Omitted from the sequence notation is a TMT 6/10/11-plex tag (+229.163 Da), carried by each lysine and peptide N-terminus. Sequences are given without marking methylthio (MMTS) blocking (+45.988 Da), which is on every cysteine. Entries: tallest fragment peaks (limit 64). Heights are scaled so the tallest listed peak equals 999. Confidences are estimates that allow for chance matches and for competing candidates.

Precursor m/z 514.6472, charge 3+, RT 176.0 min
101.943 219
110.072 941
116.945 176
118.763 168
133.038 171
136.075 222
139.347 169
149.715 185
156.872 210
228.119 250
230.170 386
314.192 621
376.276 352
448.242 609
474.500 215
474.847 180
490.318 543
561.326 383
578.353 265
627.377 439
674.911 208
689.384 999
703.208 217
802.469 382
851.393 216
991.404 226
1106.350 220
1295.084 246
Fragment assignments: 689.38 = b4; 110.07 = immonium H; 314.19 = y3^2; 448.24 = b2; 490.32 = y2; 627.38 = y3; 230.17 = cleaved tag; 561.33 = b3; 802.47 = b5; 376.28 = y1
Best hit: SMLQLLHNK (0.99)
Formula: C63[13C]8H122N16[15N]2O17S | Theoretical neutral mass: 1540.9165 Da | Precursor error: +2.1 ppm | Matched intensity: 60% | Bond coverage: 7 of 8 | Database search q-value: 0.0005 | Protein's organism: Oryctolagus cuniculus | Precursor neutral mass: 1540.920 Da | Stretches of unproven order: S1-M2

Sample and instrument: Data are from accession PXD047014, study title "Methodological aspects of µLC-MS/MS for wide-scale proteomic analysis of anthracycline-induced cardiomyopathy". The sample was taken from Oryctolagus cuniculus. Recorded for this sample: strain: New Zealand White; material: left ventricular myocardium; tmt channels: daunorubicin-treated and saline control, 3 animals each. The sample was digested using trypsin. The measurements used Q Exactive as the mass spectrometer and HCD for fragmentation.